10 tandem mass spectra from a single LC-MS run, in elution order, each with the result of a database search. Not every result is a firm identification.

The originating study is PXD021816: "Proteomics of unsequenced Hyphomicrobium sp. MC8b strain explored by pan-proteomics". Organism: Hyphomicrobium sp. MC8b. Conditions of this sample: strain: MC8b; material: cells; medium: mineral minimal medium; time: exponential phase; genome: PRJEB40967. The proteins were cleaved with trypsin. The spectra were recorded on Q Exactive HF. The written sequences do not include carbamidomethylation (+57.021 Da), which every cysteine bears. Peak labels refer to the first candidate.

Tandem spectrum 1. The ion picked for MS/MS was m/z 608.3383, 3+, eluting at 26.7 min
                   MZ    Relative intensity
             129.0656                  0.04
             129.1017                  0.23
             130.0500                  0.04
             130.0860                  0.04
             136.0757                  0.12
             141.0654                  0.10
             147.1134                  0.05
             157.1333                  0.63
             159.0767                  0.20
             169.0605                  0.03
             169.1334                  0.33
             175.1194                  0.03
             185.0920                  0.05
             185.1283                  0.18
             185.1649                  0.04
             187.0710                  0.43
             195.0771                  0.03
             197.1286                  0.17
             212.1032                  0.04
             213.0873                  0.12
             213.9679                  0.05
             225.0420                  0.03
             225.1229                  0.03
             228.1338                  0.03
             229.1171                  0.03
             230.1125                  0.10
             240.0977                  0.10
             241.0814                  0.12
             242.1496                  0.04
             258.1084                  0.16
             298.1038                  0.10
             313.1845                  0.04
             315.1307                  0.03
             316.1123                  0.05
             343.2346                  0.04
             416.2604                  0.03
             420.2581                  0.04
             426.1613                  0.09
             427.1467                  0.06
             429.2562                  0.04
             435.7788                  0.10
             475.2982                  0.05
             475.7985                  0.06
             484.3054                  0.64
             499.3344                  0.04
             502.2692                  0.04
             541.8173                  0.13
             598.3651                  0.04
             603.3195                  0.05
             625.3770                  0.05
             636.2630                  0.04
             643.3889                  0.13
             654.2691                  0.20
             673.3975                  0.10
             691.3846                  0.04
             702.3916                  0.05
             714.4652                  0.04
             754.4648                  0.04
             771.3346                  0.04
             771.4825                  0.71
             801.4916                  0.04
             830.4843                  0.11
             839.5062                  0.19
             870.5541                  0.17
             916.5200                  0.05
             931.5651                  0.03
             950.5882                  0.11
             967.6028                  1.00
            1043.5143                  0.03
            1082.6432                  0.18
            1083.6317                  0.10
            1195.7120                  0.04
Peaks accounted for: none
Candidate: no peptide assigned

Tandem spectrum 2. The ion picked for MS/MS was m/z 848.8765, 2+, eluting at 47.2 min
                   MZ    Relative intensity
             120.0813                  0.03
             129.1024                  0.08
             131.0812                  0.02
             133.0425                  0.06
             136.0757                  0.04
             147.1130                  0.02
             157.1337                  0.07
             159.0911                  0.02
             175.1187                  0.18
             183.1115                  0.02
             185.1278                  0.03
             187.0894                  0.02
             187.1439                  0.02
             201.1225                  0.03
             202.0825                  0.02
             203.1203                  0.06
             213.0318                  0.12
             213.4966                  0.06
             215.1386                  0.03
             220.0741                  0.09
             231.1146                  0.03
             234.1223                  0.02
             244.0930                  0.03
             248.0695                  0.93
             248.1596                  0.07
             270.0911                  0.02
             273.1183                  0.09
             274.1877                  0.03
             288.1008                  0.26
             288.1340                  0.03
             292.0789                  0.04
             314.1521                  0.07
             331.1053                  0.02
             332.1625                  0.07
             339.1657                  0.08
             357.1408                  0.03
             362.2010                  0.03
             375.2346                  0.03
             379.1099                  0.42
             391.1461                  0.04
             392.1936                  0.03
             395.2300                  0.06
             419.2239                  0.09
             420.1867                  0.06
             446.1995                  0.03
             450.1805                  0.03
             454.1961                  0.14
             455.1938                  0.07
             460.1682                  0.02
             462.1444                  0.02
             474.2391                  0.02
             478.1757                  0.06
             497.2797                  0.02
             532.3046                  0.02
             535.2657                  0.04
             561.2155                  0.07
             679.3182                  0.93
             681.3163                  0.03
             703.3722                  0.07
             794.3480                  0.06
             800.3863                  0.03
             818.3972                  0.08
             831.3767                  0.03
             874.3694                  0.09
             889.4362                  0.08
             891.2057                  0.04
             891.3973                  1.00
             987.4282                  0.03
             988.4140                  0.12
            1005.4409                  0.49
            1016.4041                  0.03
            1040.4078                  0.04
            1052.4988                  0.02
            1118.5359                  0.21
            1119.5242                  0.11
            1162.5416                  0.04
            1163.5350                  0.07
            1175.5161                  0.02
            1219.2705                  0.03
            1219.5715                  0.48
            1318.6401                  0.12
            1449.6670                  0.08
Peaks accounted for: 891.3973 (y8), 248.0695 (b2), 679.3182 (y6), 1005.4409 (y9), 1219.5715 (y11), 175.1187 (y1), 988.4140 (y9-NH3), 1318.6401 (y12), 220.0741 (a2), 874.3694 (y8-NH3), 794.3480 (y7), 133.0425 (immonium C(cam)), 535.2657 (y4), 446.1995 (y8^2), 215.1386 (int(TL)), 201.1225 (int(VT)), 987.4282 (y9-H2O), 274.1877 (y2), 357.1408 (int(PDGS)), 375.2346 (y3), 187.1439 (int(TL-CO)), 183.1115 (int(VT-H2O))
Candidate: SCEVTLNPDGSCTVR picked at isotope +2 (strong)
Calculated mass: 1693.7400 Da
Protein: DNA gyrase subunit B (gyrB, N0AYI5)
Order taken from the database: S1-C2, T5-L6, G10-S11

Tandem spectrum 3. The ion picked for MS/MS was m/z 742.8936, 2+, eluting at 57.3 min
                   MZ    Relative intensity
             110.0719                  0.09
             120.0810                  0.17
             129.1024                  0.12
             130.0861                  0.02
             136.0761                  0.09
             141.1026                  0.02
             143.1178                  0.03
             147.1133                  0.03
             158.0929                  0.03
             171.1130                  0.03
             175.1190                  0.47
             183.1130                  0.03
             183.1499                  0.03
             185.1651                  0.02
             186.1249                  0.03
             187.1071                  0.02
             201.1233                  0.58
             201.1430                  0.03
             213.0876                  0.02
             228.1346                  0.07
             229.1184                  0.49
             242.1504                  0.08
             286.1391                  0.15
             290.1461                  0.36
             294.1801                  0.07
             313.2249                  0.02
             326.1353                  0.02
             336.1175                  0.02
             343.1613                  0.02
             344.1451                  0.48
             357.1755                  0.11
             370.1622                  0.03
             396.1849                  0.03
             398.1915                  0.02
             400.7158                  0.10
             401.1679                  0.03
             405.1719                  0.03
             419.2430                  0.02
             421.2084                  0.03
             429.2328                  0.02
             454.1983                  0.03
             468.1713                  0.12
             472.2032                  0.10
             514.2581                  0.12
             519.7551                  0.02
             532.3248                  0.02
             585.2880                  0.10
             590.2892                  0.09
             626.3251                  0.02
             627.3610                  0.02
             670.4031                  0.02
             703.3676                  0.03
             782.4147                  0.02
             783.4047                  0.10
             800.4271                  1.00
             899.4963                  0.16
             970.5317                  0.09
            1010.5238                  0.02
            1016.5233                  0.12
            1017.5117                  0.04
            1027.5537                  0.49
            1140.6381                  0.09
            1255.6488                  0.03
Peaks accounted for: 201.1233 (a2), 1027.5537 (y10), 229.1184 (b2), 344.1451 (b3), 175.1190 (y1), 290.1461 (y2), 899.4963 (y8), 286.1391 (int(DIG)), 357.1755 (int(DIGA)), 585.2880 (b6), 1140.6381 (y11), 590.2892 (y5), 970.5317 (y9), 242.1504 (int(IGA)), 405.1719 (y3), 171.1130 (int(IG)), 158.0929 (y1-NH3), 186.1249 (int(GK)), 143.1178 (int(IG-CO)), 1010.5238 (y10-NH3), 326.1353 (b3-H2O)
Candidate: DLDIGALPVGKDDR picked at isotope +1 (very strong)
Calculated mass: 1482.7678 Da
Protein: CBS domain-containing protein (HYPDE_23258, N0B0B0)
Order taken from the database: D1-L2, L7-V9, G10-K11

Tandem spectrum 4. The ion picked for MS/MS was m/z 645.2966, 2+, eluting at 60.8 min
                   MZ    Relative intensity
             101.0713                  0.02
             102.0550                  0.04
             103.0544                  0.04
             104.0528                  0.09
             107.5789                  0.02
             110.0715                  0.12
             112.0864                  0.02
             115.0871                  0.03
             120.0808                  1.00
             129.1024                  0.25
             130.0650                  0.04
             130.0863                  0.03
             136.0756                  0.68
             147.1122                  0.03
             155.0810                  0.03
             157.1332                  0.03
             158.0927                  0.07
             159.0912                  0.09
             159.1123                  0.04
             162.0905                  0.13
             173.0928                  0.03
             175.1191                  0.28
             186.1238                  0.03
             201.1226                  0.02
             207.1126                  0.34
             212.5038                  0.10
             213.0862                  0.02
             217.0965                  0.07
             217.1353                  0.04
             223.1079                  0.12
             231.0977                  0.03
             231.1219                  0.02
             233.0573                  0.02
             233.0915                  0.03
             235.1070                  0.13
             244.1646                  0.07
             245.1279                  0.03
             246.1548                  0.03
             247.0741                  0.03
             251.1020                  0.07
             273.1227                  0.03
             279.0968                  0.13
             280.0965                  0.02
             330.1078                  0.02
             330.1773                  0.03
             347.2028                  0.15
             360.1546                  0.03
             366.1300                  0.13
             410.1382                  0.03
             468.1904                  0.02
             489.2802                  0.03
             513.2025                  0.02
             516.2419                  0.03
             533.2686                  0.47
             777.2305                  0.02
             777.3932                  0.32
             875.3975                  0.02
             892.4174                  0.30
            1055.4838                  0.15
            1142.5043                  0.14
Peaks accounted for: 120.0808 (immonium F), 136.0756 (immonium Y), 207.1126 (a2), 777.3932 (y7), 892.4174 (y8), 175.1191 (y1), 1055.4838 (y9), 1142.5043 (y10), 366.1300 (int(SYD)), 235.1070 (b2), 279.0968 (int(YD)), 223.1079 (int(SY-CO)), 104.0528 (immonium M), 251.1020 (int(SY)), 158.0927 (y1-NH3), 217.0965 (b2-H2O), 246.1548 (y2), 233.0915 (int(SY-H2O)), 112.0864 (immonium R-NH3), 875.3975 (y8-NH3), 513.2025 (b4)
Candidate: FSYDM[+15.9949]LGE[+14.0157]AAR (strong)
Calculated mass: 1288.5758 Da
Order taken from the database: M5-A9

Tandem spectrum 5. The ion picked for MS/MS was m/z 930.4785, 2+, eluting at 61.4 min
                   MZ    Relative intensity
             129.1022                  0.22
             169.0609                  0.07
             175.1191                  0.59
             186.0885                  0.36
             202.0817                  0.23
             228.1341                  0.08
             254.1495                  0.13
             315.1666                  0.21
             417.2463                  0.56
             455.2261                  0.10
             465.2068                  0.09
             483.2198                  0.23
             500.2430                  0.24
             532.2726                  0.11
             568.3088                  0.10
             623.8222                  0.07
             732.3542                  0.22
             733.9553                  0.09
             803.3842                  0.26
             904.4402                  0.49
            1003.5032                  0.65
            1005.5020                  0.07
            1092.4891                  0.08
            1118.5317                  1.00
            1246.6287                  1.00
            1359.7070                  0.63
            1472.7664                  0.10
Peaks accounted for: 1246.6287 (y11), 1118.5317 (y10), 1003.5032 (y9), 1359.7070 (y12), 175.1191 (y1), 417.2463 (y3), 904.4402 (y8), 186.0885 (b2), 803.3842 (y7), 500.2430 (b5), 202.0817 (int(SN)), 483.2198 (b5-NH3), 732.3542 (y6), 315.1666 (int(SNL)), 532.2726 (y4), 228.1341 (int(NL)), 169.0609 (b2-NH3), 623.8222 (y11^2)
Candidate: GQSNLLKDVTAAEDLER picked at isotope +1 (very strong)
Calculated mass: 1857.9432 Da
Protein: Heat-inducible transcription repressor HrcA (hrcA, N0BC42)
Order taken from the database: G1-Q2, S3-L5, A12-E13, L15-E16

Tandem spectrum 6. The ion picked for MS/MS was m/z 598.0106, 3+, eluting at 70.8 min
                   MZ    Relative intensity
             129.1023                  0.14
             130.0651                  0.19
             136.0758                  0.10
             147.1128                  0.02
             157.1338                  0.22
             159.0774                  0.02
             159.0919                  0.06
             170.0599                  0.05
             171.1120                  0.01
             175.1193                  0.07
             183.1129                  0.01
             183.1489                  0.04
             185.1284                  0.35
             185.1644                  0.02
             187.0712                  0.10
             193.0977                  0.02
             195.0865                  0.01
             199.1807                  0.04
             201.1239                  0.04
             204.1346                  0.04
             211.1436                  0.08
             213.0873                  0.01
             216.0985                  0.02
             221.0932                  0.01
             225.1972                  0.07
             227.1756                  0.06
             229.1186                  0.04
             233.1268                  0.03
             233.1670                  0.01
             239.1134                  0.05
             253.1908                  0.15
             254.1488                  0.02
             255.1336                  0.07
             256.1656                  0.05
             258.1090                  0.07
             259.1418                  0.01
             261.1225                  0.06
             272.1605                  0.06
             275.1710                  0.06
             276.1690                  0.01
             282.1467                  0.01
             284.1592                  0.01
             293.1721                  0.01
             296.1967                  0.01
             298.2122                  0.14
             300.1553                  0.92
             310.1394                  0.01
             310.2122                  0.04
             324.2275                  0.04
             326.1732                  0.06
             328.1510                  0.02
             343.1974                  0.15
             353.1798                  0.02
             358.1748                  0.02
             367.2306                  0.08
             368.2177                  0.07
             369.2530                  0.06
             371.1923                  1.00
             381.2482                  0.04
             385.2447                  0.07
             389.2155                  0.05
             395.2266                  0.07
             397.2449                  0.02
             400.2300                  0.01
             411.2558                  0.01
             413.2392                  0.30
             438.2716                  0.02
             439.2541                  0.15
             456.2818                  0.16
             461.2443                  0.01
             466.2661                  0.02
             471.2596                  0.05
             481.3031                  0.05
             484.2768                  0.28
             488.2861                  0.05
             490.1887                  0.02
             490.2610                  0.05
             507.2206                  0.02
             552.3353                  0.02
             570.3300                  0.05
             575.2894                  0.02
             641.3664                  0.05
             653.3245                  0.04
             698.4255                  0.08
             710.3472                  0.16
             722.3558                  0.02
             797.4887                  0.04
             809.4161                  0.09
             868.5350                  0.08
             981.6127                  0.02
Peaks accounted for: 710.3472 (y7), 129.1023 (y1-H2O), 136.0758 (immonium Y), 809.4161 (y8), 698.4255 (b6), 868.5350 (b8), 211.1436 (b2-NH3), 275.1710 (y3), 471.2596 (b4-NH3), 488.2861 (b4), 490.2610 (y5), 389.2155 (y4), 204.1346 (y2), 797.4887 (b7), 653.3245 (y6), 147.1128 (y1), 981.6127 (b9), 293.1721 (b5^2)
Candidate: KVPYPIVAIVGYTNAGK picked at isotope +2 (strong)
Calculated mass: 1789.0138 Da
Protein: GTPase HflX (hflX, A0A1I7NWG1)
Order taken from the database: K1-Y4

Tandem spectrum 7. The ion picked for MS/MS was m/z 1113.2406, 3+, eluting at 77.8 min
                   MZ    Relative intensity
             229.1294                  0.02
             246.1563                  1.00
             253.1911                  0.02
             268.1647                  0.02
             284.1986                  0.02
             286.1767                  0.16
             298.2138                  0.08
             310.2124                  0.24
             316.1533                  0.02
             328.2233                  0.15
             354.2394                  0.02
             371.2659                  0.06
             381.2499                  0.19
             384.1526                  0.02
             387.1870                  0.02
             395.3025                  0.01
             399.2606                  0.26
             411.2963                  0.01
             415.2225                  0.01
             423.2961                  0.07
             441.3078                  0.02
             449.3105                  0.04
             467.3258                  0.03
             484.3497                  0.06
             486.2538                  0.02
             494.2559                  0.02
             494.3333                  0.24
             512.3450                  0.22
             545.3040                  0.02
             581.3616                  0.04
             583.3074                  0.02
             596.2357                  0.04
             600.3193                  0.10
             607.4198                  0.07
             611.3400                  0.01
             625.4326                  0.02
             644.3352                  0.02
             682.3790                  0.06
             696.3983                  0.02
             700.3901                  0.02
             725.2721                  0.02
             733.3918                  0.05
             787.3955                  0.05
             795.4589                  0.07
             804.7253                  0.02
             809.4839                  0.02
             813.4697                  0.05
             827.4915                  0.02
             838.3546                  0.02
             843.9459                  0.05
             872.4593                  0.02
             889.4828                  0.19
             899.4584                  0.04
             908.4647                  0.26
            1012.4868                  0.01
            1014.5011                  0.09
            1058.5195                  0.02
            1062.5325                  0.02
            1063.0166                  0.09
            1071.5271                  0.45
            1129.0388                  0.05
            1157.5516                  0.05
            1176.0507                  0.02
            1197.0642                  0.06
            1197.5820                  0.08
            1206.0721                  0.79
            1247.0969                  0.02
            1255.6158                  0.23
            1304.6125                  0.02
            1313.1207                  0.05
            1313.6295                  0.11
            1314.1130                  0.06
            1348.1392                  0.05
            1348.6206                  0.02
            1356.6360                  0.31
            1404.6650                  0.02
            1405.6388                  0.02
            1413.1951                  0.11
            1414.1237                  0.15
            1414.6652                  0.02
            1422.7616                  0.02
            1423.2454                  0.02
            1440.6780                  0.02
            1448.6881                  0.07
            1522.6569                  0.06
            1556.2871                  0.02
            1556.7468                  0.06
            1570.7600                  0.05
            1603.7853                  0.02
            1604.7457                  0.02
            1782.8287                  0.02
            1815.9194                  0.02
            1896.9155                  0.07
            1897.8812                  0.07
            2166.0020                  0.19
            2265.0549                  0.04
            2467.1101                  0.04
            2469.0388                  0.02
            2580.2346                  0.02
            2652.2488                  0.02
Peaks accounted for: 246.1563 (y2), 1206.0721 (y24^2), 1071.5271 (y21^2), 1356.6360 (y27^2), 399.2606 (int(LTLA)), 908.4647 (y18^2), 494.3333 (b5-H2O), 310.2124 (b3-H2O), 1255.6158 (y25^2), 512.3450 (b5), 889.4828 (y8), 286.1767 (int(TLA)), 328.2233 (b3), 1413.1951 (y28^2), 1313.6295 (y26^2 isotope), 1063.0166 (y21-NH3^2), 1014.5011 (y20^2), 1197.5820 (y24-NH3^2), 298.2138 (int(LAI)), 423.2961 (b4-H2O), 1448.6881 (y29^2), 607.4198 (b6-H2O), 484.3497 (a5), 1197.0642 (y24-H2O^2), 1556.7468 (y16-NH3), 1348.1392 (y27-NH3^2), 1157.5516 (y23^2), 1313.1207 (y26^2), 733.3918 (y7), 787.3955 (y16^2), 1129.0388 (y22^2), 843.9459 (y17^2), 596.2357 (int(PGDNPD)), 899.4584 (y18-H2O^2), 625.4326 (b6), 1062.5325 (y21-H2O^2), 441.3078 (b4), 268.1647 (int(TLA-H2O)), 1815.9194 (y18), 1603.7853 (y32-NH3^2), 1404.6650 (y28-NH3^2), 872.4593 (y8-NH3), 1304.6125 (y26-NH3^2), 384.1526 (int(PGDN)), 1247.0969 (y25-NH3^2), 1058.5195 (y10-NH3), 229.1294 (y2-NH3), 827.4915 (b8), 809.4839 (b8-H2O), 545.3040 (y5), 387.1870 (int(AISD)), 316.1533 (int(ISD)), 494.2559 (y9-NH3^2), 415.2225 (int(ISDV))
Candidate: LLTLAISDVPGDNPDEIGSGPTVADRSTLADAR picked at isotope +1 (very strong)
Calculated mass: 3335.6845 Da
Order taken from the database: L1-T3, P14-D15, G18-D25, S27-T28, L29-D31, A32-R33

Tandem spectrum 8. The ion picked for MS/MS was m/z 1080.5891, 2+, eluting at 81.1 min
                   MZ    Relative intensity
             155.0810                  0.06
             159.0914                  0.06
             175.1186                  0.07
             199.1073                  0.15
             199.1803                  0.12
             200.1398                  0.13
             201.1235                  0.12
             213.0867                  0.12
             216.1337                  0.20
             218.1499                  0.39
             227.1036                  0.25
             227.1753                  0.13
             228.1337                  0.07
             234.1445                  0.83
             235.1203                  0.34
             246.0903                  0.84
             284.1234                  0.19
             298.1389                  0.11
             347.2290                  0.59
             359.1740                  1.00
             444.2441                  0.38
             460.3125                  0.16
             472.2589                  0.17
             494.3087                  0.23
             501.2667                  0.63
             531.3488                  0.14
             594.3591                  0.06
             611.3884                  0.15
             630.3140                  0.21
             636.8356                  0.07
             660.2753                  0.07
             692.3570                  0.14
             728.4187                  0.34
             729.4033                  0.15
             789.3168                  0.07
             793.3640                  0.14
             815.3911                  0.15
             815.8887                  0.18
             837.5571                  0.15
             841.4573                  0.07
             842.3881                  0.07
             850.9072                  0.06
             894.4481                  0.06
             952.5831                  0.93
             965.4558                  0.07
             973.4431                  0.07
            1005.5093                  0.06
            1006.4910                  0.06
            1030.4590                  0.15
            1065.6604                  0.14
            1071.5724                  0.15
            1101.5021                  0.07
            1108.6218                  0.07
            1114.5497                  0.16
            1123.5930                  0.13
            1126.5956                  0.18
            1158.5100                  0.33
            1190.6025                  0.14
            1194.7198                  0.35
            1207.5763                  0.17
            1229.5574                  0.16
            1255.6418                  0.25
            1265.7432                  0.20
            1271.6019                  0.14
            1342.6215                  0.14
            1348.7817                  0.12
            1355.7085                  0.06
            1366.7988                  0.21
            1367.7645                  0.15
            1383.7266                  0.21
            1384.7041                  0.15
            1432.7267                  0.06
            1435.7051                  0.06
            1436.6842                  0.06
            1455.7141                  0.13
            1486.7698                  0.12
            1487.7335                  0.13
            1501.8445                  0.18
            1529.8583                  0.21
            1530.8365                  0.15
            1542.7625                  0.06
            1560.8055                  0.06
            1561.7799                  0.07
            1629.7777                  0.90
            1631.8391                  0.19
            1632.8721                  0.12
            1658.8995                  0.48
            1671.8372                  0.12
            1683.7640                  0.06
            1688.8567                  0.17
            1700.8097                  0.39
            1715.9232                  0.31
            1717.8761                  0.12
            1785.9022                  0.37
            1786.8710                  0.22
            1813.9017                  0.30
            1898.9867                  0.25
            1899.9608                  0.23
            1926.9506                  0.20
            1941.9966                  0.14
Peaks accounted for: 952.5831 (b8), 501.2667 (y5), 1658.8995 (b14), 218.1499 (y2), 444.2441 (y4), 1194.7198 (b10), 1715.9232 (b15), 1366.7988 (b12), 630.3140 (y6), 1529.8583 (b13), 1265.7432 (b11), 284.1234 (int(EGP)), 1207.5763 (y11), 611.3884 (b5), 837.5571 (b7), 1071.5724 (prec-NH3^2), 793.3640 (y7), 1941.9966 (b17), 1065.6604 (b9), 200.1398 (y2-H2O), 227.1753 (b2), 199.1803 (a2), 1348.7817 (b12-H2O), 201.1235 (y2-NH3), 298.1389 (int(PEA)), 965.4558 (y9), 1435.7051 (y13), 594.3591 (b5-NH3)
Candidate: ILLRDIIDLEATYEGPEAK picked at isotope +1 (very strong)
Calculated mass: 2158.1522 Da
Order taken from the database: L3-D5, P16-E17, A18-K19

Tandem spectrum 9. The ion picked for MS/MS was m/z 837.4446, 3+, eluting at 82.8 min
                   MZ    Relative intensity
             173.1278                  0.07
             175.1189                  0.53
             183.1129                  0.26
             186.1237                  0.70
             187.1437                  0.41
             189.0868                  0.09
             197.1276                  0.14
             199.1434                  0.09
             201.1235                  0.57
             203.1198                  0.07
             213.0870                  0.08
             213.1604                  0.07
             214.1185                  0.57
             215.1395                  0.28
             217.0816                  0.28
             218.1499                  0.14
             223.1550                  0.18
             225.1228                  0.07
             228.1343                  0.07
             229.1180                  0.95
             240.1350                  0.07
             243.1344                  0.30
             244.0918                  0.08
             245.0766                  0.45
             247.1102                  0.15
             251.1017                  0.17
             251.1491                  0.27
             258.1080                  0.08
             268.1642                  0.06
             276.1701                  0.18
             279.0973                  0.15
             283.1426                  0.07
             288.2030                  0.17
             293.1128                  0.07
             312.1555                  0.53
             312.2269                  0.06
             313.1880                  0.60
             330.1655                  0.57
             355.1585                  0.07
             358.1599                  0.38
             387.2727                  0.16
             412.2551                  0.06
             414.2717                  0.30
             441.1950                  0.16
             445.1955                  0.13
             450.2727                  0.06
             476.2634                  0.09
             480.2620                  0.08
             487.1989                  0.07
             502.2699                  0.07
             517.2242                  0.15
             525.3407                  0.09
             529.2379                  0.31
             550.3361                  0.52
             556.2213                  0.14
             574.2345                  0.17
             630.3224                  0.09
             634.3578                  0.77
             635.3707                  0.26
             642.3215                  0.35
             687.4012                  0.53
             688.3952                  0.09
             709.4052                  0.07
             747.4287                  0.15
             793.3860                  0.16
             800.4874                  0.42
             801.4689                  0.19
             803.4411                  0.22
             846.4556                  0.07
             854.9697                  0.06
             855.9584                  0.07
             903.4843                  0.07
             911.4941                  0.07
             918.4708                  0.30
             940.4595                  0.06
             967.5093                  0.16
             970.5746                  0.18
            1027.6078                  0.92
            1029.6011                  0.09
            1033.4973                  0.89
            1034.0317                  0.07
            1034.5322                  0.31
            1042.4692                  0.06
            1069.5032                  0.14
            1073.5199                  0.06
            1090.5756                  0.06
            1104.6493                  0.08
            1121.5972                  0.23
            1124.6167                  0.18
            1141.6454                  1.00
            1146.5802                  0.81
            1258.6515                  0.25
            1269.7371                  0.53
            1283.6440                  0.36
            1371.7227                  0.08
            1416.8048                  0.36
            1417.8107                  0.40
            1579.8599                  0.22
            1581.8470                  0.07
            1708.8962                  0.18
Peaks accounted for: 1141.6454 (y10), 229.1180 (b2), 1027.6078 (y9), 330.1655 (b3), 201.1235 (a2), 312.1555 (b3-H2O), 687.4012 (y5), 175.1189 (y1), 1269.7371 (y11), 550.3361 (y4), 800.4874 (y6), 1417.8107 (y12 isotope), 358.1599 (int(LDE)), 1416.8048 (y12), 635.3707 (y11^2), 1579.8599 (y13), 1708.8962 (y14), 970.5746 (y8), 1124.6167 (y10-NH3), 288.2030 (y2), 387.2727 (y3), 967.5093 (y16-NH3^2), 445.1955 (int(DTLD)), 228.1343 (int(GGI)), 846.4556 (y14-NH3^2), 911.4941 (y15^2), 487.1989 (int(DEIE)), 854.9697 (y14^2)
Candidate: IDTLDEIEYFKNGGILHYVLR picked at isotope +2 (very strong)
Calculated mass: 2507.3060 Da
Protein: Aconitate hydratase (HYPDE_39603, N0B7I7)
Order taken from the database: I1-D2, L4-E6, G14-I15

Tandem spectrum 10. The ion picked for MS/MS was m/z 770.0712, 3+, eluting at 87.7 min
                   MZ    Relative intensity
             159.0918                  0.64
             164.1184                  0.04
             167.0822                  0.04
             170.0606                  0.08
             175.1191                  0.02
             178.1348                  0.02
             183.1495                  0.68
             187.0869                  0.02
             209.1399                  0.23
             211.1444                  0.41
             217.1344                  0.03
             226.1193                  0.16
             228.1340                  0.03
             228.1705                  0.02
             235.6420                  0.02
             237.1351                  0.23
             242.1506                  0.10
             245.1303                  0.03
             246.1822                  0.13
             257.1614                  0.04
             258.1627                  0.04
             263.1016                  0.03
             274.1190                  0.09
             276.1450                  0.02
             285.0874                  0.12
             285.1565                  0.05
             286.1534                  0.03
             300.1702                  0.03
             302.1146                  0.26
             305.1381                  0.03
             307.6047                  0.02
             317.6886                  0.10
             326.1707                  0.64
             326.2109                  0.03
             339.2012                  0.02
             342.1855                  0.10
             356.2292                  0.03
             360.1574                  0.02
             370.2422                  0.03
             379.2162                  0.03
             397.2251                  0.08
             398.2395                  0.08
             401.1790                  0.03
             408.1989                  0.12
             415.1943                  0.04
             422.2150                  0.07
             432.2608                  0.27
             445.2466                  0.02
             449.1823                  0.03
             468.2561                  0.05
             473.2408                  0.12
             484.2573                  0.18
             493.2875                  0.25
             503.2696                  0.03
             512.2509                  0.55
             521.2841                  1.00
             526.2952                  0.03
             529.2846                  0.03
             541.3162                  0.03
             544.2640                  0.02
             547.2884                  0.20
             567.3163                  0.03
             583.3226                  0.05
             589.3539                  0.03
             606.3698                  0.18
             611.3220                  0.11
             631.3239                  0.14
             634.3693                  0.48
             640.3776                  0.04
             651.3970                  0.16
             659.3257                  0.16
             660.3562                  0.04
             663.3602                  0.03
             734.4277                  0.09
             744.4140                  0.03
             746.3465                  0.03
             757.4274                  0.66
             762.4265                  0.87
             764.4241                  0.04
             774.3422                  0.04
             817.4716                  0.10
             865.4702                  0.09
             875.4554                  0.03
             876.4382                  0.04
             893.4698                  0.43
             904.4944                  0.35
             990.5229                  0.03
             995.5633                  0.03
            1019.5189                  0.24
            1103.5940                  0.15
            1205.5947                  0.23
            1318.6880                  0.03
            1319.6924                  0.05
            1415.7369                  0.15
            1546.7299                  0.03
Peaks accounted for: none
Candidate: unassigned